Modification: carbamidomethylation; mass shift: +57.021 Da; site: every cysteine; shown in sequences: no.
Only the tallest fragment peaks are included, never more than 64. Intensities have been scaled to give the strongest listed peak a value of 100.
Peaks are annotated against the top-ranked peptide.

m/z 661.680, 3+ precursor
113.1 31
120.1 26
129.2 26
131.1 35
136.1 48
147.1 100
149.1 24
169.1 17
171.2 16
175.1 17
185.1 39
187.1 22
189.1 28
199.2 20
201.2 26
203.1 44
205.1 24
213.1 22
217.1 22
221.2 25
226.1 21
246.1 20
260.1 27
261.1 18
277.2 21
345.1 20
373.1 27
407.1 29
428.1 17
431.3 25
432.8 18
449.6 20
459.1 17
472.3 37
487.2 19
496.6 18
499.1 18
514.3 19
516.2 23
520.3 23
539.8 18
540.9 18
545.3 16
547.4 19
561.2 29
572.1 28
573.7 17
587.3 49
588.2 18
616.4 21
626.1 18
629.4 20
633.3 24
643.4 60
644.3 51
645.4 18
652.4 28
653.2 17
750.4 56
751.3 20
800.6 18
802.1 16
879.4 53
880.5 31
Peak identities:
ion	m/z
y1	147.1
y2	246.1
y5	516.2
y6	587.3
y7	750.4
y8	879.4
y10^2+	561.2
b3	260.1
b4	373.1
b5	472.3
imm Y	136.1
y6 13C	588.2
y7 13C	751.3
y8 13C	880.5
Sequence: GMALVLYNEIEYAQAAVK
Estimated confidence: very high, 99%
Runners-up: none close
Monoisotopic mass: 1982.0183 Da | Share of listed intensity explained: 31% | Bond coverage: 10 of 17 | Neutral mass: 1982.018 Da

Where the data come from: Proteolytic enzyme: trypsin. Dissociation method: HCD. The fragment scans are low resolution (about ±0.5 m/z).